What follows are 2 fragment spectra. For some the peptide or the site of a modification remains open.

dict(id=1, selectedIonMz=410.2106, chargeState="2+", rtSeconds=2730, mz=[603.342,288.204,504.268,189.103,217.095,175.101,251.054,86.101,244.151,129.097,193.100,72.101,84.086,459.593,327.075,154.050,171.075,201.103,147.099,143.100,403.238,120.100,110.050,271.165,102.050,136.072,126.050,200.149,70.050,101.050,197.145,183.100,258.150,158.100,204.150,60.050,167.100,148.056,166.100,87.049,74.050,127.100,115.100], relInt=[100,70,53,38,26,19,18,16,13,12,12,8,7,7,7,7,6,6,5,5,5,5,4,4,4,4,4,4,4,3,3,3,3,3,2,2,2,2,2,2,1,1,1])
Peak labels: 288.204: y2 | 403.238: y3 | 504.268: y4 | 603.342: y5
Hits:
1. SEVTDLR (likely)

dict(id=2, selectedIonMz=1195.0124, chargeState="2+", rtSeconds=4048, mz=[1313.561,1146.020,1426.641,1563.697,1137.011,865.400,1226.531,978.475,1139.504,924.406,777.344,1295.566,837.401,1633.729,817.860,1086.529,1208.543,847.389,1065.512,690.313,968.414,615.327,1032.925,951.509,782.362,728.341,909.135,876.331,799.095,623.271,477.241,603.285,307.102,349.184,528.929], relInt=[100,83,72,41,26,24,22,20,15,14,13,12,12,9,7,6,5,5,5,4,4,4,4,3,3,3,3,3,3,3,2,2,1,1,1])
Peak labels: no ion series assigned
Hits: unassigned

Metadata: Origin (species): Homo sapiens. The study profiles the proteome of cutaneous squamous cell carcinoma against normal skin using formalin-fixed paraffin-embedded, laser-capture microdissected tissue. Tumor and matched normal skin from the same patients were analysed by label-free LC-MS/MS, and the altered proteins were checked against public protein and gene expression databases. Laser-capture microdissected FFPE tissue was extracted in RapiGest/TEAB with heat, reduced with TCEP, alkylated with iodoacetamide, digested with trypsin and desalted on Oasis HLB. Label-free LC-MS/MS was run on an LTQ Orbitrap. Peptides were generated by digestion with trypsin. The peptides were measured on LTQ Orbitrap.